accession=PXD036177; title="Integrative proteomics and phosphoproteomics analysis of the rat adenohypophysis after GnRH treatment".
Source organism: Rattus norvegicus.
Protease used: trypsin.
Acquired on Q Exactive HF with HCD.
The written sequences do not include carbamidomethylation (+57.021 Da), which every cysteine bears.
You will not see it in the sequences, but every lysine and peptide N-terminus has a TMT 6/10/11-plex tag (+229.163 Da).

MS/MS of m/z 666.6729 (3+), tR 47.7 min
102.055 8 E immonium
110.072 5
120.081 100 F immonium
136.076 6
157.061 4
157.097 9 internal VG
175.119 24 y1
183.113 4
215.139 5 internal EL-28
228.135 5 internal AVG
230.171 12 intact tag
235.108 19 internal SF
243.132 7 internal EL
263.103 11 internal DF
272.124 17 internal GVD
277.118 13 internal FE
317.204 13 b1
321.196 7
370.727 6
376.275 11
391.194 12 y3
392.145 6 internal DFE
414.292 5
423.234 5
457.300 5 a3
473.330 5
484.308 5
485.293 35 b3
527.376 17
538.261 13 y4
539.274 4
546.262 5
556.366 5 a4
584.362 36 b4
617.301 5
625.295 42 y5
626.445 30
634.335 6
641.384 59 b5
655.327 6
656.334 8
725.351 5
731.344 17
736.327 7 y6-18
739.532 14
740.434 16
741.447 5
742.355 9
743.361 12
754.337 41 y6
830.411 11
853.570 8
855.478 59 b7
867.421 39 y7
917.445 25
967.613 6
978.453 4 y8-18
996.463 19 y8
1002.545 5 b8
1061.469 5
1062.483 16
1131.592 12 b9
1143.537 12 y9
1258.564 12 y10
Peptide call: SPAVGVDFELESFSER
Certainty: 0.99
Calculated mass: 1996.9945 Da | Share of listed intensity explained: 69% | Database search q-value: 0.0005 | From protein: Carboxypeptidase E (Cpe, P15087) | Residues: 440-455 | Taxon: Rattus norvegicus | Measured neutral mass: 1996.997 Da | Order taken from the database: P2-A3, S14-E15